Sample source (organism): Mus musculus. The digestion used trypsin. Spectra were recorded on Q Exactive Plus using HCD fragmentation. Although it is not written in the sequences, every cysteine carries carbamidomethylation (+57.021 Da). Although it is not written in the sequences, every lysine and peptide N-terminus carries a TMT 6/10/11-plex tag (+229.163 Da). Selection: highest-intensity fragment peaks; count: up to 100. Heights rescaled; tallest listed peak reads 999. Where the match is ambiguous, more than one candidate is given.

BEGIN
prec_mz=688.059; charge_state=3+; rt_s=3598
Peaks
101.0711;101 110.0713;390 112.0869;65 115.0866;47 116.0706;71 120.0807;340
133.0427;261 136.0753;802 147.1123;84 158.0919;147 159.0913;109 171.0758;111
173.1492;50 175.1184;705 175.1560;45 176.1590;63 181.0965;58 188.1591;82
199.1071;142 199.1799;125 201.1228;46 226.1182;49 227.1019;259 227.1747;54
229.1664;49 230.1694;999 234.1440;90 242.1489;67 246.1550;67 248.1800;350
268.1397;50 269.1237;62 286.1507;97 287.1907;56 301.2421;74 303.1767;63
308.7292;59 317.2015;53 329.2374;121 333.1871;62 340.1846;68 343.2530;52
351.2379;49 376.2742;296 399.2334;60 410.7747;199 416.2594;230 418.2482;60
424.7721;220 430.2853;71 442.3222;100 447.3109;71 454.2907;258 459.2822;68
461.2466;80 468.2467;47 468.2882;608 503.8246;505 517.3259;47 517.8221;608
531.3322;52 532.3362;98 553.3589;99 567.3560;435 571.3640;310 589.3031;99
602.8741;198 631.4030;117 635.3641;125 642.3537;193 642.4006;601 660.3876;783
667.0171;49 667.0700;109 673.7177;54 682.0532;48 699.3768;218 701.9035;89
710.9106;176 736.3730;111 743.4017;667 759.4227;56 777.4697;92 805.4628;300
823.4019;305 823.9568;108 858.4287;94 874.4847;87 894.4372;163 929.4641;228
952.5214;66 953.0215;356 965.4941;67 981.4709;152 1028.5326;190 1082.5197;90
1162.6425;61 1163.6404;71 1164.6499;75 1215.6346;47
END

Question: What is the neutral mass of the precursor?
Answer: A neutral mass of 2061.155 Da follows from (m/z − 1.00728) × 3.

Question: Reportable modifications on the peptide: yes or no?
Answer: No reportable modification.

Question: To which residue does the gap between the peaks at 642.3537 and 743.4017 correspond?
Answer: A difference of 101.0480 is observed; it matches threonine (T), residue mass 101.0477.

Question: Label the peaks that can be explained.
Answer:
- 230.1694: tag ion
- 660.3876: b9^2+
- 175.1184: y1
- 743.4017: y6
- 468.2882: b5^2+
- 517.8221: b6^2+
- 567.3560: b7^2+
- 120.0807: imm(F)
- 416.2594: y3
- 929.4641: y8
- 424.7721: b4^2+
- 602.8741: b8^2+
- 642.3537: y5
- 1028.5326: y9
- 710.9106: b10^2+
- 158.0919: y1-NH3
- 823.9568: b12^2+
- 101.0711: imm(Q)
- 286.1507: y2-NH3
- 858.4287: y7
- 701.9035: b10-H2O^2+
- 459.2822: b5-H2O^2+
- 340.1846: internal PEL
- 112.0869: imm(R-NH3)
- 303.1767: y2
- 399.2334: y3-NH3
- 287.1907: b1
- 351.2379: b3^2+
- 682.0532: precursor-H2O^3+
- 468.2467: internal PELQ

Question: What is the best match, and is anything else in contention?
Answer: GKGFSVVADTPELQR
Confidence: near certain, 99%

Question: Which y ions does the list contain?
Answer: y1, y2, y3, y5, y6, y7, y8 and y9.